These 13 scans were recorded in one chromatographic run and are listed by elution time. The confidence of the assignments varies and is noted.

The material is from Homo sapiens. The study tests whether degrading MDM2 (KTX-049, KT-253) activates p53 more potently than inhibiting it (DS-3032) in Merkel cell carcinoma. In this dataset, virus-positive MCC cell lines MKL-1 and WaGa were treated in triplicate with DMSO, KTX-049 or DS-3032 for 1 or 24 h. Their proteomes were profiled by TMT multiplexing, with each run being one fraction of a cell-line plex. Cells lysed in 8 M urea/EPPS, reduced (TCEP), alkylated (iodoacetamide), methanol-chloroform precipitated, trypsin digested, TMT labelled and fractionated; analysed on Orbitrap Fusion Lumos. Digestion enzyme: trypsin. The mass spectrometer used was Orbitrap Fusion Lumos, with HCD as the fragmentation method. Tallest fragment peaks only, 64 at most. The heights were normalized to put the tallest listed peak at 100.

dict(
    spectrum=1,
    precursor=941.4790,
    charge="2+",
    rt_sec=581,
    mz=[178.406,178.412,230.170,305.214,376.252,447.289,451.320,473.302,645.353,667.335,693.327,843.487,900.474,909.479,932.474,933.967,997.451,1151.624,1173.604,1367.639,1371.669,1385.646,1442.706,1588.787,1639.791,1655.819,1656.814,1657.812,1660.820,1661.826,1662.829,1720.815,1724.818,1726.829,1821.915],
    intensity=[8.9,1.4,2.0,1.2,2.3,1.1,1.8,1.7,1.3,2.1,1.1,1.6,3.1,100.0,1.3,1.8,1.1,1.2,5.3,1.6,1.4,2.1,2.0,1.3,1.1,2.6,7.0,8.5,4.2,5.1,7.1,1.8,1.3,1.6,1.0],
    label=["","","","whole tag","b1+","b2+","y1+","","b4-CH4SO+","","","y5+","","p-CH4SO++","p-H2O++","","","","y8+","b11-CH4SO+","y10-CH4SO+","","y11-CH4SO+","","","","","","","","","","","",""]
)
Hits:
* [+304.2071]-AAM[+15.9949]DNSEIAGEK[+304.2071], carrying a sodium ion in place of a proton (+21.982 Da) at an undetermined site (40%)
* none of these (60%)

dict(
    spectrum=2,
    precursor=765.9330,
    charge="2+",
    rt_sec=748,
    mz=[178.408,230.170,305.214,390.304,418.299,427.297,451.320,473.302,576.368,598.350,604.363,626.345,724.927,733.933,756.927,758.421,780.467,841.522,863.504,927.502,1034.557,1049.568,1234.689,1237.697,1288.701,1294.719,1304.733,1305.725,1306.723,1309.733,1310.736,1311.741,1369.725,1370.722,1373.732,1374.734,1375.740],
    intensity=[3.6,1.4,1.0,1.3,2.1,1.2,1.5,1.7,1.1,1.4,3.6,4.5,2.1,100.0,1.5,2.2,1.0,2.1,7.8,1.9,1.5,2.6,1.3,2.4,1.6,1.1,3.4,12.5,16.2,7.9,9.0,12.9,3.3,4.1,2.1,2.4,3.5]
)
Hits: unidentified

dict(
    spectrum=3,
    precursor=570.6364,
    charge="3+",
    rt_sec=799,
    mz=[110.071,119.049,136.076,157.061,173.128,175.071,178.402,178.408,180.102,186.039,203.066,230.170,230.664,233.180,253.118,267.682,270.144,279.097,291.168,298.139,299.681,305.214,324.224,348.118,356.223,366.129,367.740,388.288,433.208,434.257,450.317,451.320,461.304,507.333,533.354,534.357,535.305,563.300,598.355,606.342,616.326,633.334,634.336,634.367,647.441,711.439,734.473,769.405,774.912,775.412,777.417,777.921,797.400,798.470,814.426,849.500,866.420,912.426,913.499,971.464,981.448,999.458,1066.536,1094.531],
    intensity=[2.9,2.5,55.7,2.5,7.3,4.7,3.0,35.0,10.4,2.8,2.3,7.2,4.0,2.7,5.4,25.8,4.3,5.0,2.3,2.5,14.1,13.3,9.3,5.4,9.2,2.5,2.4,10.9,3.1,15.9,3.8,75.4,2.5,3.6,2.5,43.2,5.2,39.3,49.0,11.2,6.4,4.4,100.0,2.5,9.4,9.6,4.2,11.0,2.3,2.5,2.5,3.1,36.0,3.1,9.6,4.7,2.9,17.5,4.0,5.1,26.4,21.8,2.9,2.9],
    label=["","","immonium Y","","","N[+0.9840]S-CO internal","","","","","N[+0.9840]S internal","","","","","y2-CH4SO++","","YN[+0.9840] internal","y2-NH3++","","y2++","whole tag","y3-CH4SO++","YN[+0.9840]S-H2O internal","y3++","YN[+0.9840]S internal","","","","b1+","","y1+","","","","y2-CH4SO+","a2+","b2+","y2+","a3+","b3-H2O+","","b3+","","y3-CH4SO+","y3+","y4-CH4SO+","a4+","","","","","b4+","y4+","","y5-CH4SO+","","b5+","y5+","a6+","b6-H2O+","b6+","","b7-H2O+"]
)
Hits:
* [+304.2071]-EEAYN[+0.9840]SLM[+15.9949]K[+304.2071] (99%)
PTMs: a TMTpro tag on the N-terminus, deamidation on N5, oxidation on M8 and a TMTpro tag on K9
Mass error: +2.0 ppm
Species: Homo sapiens

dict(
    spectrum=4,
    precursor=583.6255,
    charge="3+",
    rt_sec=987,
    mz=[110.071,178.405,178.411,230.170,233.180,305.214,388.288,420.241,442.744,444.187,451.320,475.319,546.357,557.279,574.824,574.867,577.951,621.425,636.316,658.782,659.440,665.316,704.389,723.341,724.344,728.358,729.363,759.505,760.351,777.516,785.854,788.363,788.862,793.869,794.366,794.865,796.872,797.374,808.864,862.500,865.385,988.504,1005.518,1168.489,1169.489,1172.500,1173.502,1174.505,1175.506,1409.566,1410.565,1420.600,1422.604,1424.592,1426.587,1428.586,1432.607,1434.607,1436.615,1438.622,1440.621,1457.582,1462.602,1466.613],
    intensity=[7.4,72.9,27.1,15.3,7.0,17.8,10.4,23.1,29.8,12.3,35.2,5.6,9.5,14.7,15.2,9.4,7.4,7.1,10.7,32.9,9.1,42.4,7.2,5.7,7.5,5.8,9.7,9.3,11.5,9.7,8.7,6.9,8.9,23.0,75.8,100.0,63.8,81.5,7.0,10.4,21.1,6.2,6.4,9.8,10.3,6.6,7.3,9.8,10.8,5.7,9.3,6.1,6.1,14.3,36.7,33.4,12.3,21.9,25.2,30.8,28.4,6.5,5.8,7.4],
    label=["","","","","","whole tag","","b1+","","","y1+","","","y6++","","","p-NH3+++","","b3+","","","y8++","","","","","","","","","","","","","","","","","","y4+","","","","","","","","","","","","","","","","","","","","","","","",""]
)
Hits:
* [+304.2071]-DSENDTYFK[+304.2071] + a sodium ion in place of a proton (+21.982 Da) (site open) (25%)
* none of these (75%)

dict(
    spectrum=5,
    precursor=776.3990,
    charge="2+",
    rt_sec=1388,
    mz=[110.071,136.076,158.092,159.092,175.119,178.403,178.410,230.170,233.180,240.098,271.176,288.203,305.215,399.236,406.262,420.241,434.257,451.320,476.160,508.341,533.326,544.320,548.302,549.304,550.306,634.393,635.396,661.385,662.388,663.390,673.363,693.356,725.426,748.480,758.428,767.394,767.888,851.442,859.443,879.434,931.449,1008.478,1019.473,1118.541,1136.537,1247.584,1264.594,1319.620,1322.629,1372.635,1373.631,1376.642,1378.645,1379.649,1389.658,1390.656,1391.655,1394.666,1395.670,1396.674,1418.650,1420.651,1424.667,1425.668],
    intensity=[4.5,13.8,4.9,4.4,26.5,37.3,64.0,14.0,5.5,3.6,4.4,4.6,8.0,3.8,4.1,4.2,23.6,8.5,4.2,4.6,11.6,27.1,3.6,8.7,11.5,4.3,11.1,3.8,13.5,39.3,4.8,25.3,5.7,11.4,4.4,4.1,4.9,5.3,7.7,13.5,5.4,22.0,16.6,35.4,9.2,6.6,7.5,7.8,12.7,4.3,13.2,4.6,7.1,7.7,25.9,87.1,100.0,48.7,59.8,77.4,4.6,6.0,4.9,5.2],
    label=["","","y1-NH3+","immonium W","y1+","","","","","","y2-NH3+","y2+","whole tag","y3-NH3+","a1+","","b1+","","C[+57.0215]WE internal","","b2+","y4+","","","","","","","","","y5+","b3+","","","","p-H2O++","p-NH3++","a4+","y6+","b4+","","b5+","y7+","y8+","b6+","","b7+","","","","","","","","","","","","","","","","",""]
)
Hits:
* [+304.2071]-EVC[+57.0215]WEQQLR (99%)
PTMs: a TMTpro tag on the N-terminus and carbamidomethylation on C3
Mass error: -0.1 ppm
Species: Homo sapiens

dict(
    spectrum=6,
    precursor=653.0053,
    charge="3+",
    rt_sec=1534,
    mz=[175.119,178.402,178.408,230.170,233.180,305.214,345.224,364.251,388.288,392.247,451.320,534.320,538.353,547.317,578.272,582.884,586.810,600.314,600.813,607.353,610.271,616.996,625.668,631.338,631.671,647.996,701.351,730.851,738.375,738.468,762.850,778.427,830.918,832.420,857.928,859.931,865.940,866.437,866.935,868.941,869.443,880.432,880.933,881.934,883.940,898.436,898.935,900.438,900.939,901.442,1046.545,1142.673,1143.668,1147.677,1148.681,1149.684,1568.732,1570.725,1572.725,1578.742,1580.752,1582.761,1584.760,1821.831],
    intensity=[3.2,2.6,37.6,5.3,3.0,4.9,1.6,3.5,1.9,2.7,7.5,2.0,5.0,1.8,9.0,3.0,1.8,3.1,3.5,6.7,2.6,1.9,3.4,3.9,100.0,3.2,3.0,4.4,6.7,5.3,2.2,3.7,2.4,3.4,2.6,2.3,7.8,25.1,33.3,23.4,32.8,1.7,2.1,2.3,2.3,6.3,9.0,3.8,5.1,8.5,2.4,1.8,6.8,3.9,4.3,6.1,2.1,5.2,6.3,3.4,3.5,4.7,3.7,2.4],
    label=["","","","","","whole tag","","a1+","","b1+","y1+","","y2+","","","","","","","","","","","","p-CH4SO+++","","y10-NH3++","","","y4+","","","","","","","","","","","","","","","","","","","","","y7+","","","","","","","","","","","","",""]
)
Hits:
* [+304.2071]-SM[+15.9949]WSVNGDSISK[+304.2071] with a sodium ion in place of a proton (+21.982 Da); the site is not settled (40%)
* none of these (60%)

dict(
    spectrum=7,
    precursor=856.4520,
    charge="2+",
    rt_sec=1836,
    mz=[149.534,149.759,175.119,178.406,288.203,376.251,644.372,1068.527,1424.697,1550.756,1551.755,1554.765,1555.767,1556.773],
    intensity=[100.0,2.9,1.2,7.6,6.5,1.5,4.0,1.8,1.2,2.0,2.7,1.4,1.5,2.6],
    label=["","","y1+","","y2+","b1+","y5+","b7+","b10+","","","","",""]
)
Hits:
* [+304.2071]-AQSTFNDLQDLR (90%)
PTMs: a TMTpro tag on the N-terminus
Mass error: +1.9 ppm
Cleavage: one end was not made by the enzyme

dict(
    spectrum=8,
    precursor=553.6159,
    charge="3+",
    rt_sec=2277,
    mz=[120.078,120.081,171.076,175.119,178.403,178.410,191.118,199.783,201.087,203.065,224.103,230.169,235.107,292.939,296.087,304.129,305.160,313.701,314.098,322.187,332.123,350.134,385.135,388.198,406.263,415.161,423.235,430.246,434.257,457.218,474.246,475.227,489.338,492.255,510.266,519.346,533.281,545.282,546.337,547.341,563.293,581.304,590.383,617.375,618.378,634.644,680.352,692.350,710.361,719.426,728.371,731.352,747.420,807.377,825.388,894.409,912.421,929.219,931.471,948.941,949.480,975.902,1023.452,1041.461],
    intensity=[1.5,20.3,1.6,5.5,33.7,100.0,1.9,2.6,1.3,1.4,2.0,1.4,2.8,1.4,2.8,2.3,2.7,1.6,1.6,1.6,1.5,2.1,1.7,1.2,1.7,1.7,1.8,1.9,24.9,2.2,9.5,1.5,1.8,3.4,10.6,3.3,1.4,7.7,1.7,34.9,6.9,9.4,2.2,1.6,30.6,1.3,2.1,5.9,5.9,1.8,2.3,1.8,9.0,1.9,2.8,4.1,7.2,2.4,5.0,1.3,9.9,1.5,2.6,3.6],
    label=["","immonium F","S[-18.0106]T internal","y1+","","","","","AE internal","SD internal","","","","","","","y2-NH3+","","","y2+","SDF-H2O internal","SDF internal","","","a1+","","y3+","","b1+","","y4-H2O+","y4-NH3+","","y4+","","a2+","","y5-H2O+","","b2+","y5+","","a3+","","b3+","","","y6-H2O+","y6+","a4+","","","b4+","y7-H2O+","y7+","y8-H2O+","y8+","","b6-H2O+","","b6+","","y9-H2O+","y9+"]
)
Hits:
* [+304.2071]-ELAESDFAS[-18.0106]TFR (50%)
* [+304.2071]-ELAESDFAST[-18.0106]FR (40%)
The peaks do not settle the modification site.
Species: Homo sapiens

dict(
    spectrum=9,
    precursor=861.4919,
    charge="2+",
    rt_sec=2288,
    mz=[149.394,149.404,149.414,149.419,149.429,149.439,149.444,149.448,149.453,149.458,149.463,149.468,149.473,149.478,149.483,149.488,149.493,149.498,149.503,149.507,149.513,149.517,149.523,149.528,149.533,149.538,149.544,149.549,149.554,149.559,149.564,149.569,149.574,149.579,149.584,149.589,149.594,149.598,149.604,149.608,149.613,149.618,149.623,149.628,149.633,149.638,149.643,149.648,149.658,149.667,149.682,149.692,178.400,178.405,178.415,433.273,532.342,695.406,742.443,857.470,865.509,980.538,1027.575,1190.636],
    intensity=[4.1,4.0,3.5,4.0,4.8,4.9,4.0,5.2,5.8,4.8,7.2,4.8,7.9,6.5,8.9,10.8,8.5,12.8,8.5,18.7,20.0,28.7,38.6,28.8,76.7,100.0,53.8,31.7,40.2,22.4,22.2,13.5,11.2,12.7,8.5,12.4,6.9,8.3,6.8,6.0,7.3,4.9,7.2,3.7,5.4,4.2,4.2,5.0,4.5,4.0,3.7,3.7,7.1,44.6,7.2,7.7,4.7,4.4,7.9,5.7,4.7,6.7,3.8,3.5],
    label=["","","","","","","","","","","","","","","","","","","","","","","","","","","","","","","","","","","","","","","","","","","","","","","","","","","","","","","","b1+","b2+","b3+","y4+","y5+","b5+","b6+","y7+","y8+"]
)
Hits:
* [+304.2071]-QVYGLN[+0.9840]FGSK[+304.2071] (40%)
* none of these (60%)

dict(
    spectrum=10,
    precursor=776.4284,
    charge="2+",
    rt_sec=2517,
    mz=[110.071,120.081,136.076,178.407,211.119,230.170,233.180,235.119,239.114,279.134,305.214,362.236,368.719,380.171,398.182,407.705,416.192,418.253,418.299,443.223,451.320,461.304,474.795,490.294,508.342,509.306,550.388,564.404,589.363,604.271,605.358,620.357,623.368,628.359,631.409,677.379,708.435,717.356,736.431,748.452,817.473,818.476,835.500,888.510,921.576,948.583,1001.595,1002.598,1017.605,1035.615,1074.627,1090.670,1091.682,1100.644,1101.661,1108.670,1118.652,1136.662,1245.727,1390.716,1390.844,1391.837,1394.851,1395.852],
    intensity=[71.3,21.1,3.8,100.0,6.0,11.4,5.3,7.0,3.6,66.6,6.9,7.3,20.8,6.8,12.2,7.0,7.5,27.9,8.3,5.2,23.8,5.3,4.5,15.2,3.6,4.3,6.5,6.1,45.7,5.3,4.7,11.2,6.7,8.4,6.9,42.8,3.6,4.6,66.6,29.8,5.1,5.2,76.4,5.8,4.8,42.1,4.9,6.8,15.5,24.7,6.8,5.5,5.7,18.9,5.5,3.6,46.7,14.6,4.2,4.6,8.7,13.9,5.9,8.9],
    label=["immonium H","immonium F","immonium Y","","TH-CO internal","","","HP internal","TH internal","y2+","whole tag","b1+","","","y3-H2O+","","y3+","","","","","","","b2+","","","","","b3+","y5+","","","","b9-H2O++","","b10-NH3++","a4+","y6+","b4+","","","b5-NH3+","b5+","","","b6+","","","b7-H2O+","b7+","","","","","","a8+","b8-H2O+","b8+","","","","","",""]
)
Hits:
* [+304.2071]-GQVFVLSTHPY (99%)
PTMs: a TMTpro tag on the N-terminus
Mass error: +0.3 ppm
Species: Homo sapiens
Cleavage: one end was not made by the enzyme

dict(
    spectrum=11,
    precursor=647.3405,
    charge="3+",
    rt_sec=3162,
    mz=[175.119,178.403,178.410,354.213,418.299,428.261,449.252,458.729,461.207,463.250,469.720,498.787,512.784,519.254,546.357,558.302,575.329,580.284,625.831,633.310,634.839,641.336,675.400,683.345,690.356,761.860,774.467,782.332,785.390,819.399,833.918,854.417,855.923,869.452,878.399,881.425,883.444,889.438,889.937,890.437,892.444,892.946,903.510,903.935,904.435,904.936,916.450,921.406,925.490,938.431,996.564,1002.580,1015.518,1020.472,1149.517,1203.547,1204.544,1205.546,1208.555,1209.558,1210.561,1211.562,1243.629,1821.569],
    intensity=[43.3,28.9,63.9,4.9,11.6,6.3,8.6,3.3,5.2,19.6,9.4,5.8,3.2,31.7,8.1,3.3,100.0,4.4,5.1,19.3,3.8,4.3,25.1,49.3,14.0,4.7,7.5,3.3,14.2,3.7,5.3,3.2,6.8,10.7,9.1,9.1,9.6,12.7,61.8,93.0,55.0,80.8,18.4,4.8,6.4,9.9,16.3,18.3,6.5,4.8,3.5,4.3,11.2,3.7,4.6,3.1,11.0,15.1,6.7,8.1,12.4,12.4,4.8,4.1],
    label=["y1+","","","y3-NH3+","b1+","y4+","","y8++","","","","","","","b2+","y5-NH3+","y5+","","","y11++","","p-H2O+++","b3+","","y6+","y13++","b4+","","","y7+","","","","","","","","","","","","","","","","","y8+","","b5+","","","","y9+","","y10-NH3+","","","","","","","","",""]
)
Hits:
* [+304.2071]-LQEVEVPEDFGPVR + a sodium ion in place of a proton (+21.982 Da) (site open) (90%)
Species: Homo sapiens

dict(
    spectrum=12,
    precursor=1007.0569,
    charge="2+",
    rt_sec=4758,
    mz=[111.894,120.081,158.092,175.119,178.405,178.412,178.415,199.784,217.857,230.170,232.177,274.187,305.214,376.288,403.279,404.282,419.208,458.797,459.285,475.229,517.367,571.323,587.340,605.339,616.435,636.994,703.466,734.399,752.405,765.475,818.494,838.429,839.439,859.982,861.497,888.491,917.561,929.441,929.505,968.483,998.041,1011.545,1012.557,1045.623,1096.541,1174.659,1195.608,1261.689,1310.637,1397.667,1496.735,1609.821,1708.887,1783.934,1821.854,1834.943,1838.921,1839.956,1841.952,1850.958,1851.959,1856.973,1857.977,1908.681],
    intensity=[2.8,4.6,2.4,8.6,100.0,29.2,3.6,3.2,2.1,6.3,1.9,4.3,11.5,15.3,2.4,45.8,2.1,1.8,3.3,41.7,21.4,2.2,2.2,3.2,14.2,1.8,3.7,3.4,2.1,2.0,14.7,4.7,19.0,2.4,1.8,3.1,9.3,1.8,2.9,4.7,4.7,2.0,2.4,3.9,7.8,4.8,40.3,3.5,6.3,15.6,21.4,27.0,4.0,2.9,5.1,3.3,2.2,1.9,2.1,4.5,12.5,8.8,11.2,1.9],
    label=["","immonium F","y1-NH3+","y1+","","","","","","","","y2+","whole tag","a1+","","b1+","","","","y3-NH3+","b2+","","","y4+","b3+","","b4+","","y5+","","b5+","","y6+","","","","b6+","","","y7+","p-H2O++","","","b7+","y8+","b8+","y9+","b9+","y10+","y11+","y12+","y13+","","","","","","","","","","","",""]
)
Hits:
* [+304.2071]-VIVSDVQESFIW[+31.9898]VR (90%)
PTMs: a TMTpro tag on the N-terminus and dioxidation on W12
Mass error: +4.4 ppm
Species: Homo sapiens

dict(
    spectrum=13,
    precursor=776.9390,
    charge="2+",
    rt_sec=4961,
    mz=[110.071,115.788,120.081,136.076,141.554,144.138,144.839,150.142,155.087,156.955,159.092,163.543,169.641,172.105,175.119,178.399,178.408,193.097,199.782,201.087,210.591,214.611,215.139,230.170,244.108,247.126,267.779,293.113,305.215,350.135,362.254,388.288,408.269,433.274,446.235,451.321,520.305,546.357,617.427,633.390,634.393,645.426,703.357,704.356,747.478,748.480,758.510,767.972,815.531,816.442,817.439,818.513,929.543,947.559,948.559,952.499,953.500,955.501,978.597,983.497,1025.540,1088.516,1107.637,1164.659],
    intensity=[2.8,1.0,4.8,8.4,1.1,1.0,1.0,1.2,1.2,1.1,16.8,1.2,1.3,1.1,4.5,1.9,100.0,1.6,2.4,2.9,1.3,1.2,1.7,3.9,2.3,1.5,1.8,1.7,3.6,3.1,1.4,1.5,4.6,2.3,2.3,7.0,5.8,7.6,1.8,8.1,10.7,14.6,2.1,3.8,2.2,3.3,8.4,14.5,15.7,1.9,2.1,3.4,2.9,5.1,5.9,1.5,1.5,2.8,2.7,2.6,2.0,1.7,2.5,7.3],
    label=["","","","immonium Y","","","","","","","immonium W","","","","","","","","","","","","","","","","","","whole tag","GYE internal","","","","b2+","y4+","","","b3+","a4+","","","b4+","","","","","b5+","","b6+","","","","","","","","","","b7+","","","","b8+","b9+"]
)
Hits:
* [+304.2071]-GALVLGYEGWLA (99%)
PTMs: a TMTpro tag on the N-terminus
Mass error: +0.8 ppm
Species: Homo sapiens
Cleavage: one end was not made by the enzyme